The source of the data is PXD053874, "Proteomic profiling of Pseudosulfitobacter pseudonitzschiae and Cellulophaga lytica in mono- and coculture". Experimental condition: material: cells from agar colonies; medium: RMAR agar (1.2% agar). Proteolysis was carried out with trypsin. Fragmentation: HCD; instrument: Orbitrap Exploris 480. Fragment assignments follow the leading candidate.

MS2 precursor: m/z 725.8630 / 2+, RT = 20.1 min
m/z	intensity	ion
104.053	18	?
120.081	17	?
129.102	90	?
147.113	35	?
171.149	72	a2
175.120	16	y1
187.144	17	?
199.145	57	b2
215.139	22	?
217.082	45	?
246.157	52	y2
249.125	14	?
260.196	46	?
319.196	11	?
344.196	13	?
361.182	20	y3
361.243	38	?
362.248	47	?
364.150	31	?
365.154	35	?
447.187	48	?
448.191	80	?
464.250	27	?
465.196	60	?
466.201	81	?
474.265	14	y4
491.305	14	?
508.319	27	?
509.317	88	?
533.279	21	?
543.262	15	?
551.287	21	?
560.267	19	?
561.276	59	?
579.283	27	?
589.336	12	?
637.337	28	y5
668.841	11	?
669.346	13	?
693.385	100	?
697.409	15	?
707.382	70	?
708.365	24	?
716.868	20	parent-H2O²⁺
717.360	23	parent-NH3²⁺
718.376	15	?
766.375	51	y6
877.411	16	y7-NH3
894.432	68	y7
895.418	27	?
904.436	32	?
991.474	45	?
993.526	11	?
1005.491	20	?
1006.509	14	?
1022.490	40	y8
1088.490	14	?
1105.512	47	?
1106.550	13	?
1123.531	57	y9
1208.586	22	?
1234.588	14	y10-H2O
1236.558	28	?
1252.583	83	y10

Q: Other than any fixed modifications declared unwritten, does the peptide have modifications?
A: No reportable modification.

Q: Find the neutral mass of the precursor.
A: Taking the proton mass 1.00728 off the m/z and then multiplying by 2 gives 1449.711 Da.

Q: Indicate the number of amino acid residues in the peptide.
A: It has 12 residues.

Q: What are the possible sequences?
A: VVETQQEYLDAR, confident

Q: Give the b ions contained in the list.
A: b2.